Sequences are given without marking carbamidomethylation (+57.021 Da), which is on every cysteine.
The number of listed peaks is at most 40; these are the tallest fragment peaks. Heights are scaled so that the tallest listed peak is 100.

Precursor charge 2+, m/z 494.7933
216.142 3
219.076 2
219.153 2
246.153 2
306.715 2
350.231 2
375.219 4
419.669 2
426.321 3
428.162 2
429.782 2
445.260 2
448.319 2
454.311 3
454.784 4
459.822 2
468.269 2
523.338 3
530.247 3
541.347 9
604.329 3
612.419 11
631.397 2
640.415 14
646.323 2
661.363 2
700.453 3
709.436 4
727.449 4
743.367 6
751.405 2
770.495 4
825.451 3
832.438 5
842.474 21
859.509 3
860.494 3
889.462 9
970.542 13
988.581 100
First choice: RALLSVSDK
Conf.: very strong, 99%
Chemical formula: C42H77N13O14
Error: +0.8 ppm
Intensity explained: 64%
Cleavages seen: 5 of 8
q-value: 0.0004
Protein: Bifunctional purine biosynthesis protein PurH (purH, Q57B71)
Location: 18-26
Organism: Brucella abortus
Peak annotations: 454.311 is b4, 541.347 is b5, 640.415 is b6, 727.449 is b7, 842.474 is b8, 523.338 is b5-H2O, 709.436 is b7-H2O, 825.451 is b8-NH3, 426.321 is a4, 612.419 is a6, 988.581 is precursor

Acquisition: Sample from Brucella abortus. Conditions of this sample: material: cell lysate; extract: Strep-tag affinity pull-down of MpcA (MagStrep XT beads). Protease used: trypsin. Mass spectrometer used: timsTOF Pro.